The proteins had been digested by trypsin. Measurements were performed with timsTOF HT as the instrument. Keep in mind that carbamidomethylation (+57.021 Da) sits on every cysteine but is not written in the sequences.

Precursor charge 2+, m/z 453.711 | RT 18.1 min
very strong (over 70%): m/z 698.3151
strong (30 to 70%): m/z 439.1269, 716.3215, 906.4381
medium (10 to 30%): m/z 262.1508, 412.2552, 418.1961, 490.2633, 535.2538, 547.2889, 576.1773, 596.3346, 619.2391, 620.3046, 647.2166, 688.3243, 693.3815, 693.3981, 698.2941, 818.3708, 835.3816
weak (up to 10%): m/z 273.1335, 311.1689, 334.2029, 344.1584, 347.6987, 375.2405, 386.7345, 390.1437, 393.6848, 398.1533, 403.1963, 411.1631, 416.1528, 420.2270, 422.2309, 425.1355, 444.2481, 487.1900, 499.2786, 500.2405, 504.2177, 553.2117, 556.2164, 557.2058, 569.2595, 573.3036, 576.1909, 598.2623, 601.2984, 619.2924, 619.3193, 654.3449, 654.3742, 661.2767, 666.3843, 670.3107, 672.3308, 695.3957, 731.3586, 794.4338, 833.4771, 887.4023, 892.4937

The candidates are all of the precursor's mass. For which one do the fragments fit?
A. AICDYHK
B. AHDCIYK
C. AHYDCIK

C - AHYDCIK. b and y ions matched in the spectrum: 2 for A, 3 for B and 7 for C.

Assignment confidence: 0.99
Assigned peaks: y5 = 698.3151 | int(YDC) = 439.1269 | y4 = 535.2538 | y6^2 = 418.1961 | y6 = 835.3816 | b5 = 647.2166 | y3 = 420.2270 | y3-NH3 = 403.1963 | b4 = 487.1900 | int(HYD) = 416.1528